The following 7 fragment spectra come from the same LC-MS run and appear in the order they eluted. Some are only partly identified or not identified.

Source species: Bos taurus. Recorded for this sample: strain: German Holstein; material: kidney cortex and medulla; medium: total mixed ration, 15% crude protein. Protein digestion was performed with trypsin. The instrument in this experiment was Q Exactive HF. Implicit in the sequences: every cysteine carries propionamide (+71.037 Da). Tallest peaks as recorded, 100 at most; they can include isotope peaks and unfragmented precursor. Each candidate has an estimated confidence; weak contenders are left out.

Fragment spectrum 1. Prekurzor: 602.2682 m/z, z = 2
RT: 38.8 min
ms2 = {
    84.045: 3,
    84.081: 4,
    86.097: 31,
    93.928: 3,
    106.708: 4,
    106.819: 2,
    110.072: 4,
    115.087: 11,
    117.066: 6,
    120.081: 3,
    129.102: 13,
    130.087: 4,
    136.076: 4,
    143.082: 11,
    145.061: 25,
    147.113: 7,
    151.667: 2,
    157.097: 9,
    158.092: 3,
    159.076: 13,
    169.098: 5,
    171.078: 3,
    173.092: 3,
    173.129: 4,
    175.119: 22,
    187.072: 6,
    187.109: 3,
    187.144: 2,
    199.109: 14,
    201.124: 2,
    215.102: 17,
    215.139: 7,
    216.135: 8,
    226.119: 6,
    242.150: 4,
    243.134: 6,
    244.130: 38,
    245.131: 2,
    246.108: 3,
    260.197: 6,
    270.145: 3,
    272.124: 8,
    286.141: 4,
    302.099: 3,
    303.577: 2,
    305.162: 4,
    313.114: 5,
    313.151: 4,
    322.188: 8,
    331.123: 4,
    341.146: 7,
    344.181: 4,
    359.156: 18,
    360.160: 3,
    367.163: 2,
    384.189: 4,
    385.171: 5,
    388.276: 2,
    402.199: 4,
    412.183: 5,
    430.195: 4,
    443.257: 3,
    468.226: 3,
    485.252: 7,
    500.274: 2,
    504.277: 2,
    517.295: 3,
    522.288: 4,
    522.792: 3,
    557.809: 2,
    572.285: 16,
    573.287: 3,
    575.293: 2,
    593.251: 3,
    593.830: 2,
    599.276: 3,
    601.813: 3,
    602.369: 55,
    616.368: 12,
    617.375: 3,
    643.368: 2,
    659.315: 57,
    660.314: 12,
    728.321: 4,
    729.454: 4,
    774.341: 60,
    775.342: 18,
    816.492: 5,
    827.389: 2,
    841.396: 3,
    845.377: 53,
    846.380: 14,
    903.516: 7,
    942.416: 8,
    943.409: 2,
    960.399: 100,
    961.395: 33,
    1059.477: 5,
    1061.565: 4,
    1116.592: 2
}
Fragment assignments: 960.399 = y8 | 774.341 = y6 | 659.315 = y5 | 845.377 = y7 | 244.130 = b3 | 961.395 = y8 13C | 145.061 = b2 | 175.119 = y1 | 775.342 = y6 13C | 359.156 = b4 | 215.102 = internal VD | 572.285 = y4 | 846.380 = y7 13C | 129.102 = internal GV-CO | 159.076 = internal DA-CO | 660.314 = y5 13C | 157.097 = internal GV | 322.188 = y2 | 216.135 = a3 | 272.124 = internal GVD | 341.146 = b4-H2O | 485.252 = y3 | 226.119 = b3-H2O | 117.066 = a2 | 187.072 = internal DA | 412.183 = b5-H2O | 1059.477 = y9 | 305.162 = y2-NH3 | 286.141 = internal VDA | 430.195 = b5 | 136.076 = Imm-Y | 402.199 = a5 | 187.109 = internal VD-CO | 573.287 = y4 13C | 302.099 = internal DAD | 120.081 = Imm-F | 468.226 = y3-NH3 | 158.092 = y1-NH3 | 360.160 = b4 13C | 245.131 = b3 13C
Candidates: {"SGVDADSSYFR": "99%"}
Protein: Dehydrogenase/reductase (SDR family) member 7 (DHRS7, Q24K14)
Probable second peptide in the scan: AATGSSIVQELK (2+), giving 143.082 = b2 | 147.113 = y1 | 260.197 = y2 | 517.295 = y4 | 616.368 = y5 | 729.454 = y6 | 903.516 = y8

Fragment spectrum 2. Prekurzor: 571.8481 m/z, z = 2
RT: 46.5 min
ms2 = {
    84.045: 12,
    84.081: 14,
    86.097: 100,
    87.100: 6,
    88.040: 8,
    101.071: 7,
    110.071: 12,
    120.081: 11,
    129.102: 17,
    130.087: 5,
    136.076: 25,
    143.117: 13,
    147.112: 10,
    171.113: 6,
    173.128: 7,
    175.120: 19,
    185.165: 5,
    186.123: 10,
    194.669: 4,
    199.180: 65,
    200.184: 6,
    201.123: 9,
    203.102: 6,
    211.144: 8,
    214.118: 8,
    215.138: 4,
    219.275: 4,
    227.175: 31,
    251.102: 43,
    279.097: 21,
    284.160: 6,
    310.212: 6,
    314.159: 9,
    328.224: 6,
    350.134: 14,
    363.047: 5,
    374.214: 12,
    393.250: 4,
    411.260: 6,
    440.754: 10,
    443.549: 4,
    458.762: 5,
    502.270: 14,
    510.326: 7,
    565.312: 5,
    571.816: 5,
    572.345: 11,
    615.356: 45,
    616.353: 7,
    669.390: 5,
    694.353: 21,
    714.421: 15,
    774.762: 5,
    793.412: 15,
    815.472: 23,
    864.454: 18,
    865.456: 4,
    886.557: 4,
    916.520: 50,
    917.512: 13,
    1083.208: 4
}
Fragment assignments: 86.097 = Imm-L/I | 199.180 = a2 | 916.520 = y8 | 615.356 = y5 | 227.175 = b2 | 815.472 = y7 | 175.120 = y1 | 714.421 = y6 | 502.270 = y4 | 374.214 = y3 | 84.045 = Imm-Q-NH3 | 201.123 = internal TV | 173.128 = internal TV-CO | 616.353 = y5 13C | 101.071 = Imm-Q | 510.326 = b5-H2O | 200.184 = a2 13C | 328.224 = b3 | 411.260 = b4-H2O | 203.102 = internal TT | 87.100 = Imm-L/I 13C | 310.212 = b3-H2O | 458.762 = y8^2+ | 215.138 = internal LT
Candidates: {"LLTTVLQAQR": "99%"}

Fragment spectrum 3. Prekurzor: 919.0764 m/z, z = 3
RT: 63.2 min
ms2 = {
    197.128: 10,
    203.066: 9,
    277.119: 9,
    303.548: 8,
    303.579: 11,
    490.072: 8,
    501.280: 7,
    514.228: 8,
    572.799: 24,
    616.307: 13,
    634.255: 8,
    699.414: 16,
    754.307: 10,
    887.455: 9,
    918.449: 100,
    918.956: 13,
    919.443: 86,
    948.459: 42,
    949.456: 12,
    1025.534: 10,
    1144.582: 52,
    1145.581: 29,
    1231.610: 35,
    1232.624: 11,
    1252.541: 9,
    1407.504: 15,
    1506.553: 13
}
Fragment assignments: 1144.582 = y10 | 948.459 = y8 | 1231.610 = y11 | 1145.581 = y10 13C | 572.799 = y10^2+ | 616.307 = y11^2+ | 949.456 = y8 13C | 1232.624 = y11 13C | 197.128 = internal PV | 203.066 = b2 | 1252.541 = b22-H2O^2+
Candidates: {"DSGQWHYFDDSSVSPVTENQIESK": "60%"}

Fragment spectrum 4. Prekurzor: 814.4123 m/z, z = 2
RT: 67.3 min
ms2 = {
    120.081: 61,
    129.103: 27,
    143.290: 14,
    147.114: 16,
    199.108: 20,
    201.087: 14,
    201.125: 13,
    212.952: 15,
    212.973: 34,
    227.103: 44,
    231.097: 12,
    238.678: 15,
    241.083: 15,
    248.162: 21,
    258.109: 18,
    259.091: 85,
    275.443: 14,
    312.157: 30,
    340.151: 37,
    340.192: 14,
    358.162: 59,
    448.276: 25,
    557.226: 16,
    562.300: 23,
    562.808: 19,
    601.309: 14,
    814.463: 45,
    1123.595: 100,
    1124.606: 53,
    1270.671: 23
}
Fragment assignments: 1123.595 = y11 | 259.091 = b2 | 120.081 = Imm-F | 358.162 = b3 | 1124.606 = y11 13C | 340.151 = b3-H2O | 129.103 = y1-H2O | 448.276 = y4 | 1270.671 = y12 | 562.300 = y11^2+ | 248.162 = y2 | 147.114 = y1 | 241.083 = b2-H2O | 201.125 = internal SI | 231.097 = a2
Candidates: {"EEVFPSSFSAVSITK": "90%"}
Protein: GTPase, IMAP family member 4 (GIMAP4, A0AAF6DMA5)

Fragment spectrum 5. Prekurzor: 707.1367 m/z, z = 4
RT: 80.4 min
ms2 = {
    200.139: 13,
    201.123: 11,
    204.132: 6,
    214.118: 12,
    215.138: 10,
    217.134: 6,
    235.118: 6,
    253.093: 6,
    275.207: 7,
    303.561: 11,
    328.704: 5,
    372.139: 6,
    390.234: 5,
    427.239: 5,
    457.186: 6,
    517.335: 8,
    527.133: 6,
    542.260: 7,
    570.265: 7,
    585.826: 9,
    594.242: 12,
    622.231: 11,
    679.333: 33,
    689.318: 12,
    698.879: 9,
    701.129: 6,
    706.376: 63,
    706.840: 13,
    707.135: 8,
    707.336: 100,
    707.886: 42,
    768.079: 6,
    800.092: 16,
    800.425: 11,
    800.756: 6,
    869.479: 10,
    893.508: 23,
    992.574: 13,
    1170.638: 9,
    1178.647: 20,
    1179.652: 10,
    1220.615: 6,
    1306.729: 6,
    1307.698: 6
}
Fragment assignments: 893.508 = y7 | 1178.647 = y9 | 800.092 = y20^3+ | 992.574 = y8 | 214.118 = b2 | 800.425 = y20^3+ 13C | 1179.652 = y9 13C | 707.135 = precursor^4+ | 275.207 = y2 | 1306.729 = y10 | 800.756 = y20^3+ 13C2 | 390.234 = y3
Candidates: {"NVTLPHLESQSLSIQWVYNILDKK": "90%"}
Protein: m7GpppX diphosphatase (DCPS, Q8MJJ7)

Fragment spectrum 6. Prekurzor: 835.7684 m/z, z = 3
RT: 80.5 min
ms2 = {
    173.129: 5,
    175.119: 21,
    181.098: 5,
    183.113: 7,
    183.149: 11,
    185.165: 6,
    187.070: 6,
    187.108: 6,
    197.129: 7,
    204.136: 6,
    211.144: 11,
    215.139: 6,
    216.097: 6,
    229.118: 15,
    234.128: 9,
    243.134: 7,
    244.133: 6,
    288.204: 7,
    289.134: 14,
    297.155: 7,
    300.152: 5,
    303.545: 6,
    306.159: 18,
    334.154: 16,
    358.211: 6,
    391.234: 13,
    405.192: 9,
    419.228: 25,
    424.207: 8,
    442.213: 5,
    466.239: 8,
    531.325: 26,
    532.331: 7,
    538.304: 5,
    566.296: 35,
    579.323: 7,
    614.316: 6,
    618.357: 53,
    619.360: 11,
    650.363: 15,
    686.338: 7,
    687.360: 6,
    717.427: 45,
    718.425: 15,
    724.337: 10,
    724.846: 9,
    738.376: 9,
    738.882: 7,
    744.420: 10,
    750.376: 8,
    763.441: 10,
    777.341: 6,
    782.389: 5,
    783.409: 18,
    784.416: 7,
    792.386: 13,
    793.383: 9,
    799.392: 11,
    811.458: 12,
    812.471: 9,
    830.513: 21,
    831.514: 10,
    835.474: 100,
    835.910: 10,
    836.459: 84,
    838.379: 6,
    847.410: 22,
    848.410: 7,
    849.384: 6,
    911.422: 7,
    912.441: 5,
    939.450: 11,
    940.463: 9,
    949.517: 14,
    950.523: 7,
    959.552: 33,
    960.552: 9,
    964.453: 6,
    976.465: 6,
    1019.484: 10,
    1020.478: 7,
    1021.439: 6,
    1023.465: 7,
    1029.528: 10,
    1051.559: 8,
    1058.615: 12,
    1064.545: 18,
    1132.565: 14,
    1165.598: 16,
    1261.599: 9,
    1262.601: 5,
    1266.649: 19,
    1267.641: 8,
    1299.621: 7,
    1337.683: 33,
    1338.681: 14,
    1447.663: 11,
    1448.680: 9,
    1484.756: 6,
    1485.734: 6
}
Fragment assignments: 618.357 = y6 | 717.427 = y7 | 959.552 = y9 | 531.325 = y5 | 175.119 = y1 | 830.513 = y8 | 718.425 = y7 13C | 1132.565 = b10 | 1058.615 = y10 | 799.392 = b7 | 1447.663 = b13 | 619.360 = y6 13C | 1019.484 = b9 | 724.337 = b13^2+ | 831.514 = y8 13C | 1261.599 = b11 | 960.552 = y9 13C | 532.331 = y5 13C | 358.211 = y3-NH3 | 687.360 = y13^2+ | 838.379 = b15^2+ | 1262.601 = b11 13C
Candidates: {"AVCGFHLGYLEGEVELVSGVVTR": "99%"}
Protein: Synaptic vesicle membrane protein VAT-1 homolog (VAT1, F1MUP9)

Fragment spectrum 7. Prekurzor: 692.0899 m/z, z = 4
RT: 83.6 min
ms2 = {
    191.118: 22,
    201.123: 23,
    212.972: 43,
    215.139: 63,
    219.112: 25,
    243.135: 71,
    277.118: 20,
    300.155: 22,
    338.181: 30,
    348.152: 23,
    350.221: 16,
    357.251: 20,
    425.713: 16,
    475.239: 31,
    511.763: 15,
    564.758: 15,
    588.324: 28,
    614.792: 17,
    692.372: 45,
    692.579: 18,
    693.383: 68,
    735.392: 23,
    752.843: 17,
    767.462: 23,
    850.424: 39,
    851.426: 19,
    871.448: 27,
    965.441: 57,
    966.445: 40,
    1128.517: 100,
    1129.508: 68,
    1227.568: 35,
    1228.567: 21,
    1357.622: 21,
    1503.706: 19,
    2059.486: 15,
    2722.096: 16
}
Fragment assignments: 1128.517 = y8 | 243.135 = b2 | 215.139 = a2 | 965.441 = y7 | 966.445 = y7 13C | 850.424 = y6 | 1227.568 = y9 | 475.239 = y3 | 338.181 = y2 | 588.324 = y4 | 219.112 = internal AF | 735.392 = y5 | 348.152 = internal AFE | 191.118 = internal AF-CO | 1228.567 = y9 13C | 277.118 = internal FE | 1503.706 = y11 | 851.426 = y6 13C | 425.713 = y6^2+ | 350.221 = internal LVH | 564.758 = y8^2+
Candidates: {"LELVHQGPM(ox)AVAFEVYDDFLHYR": "90%"}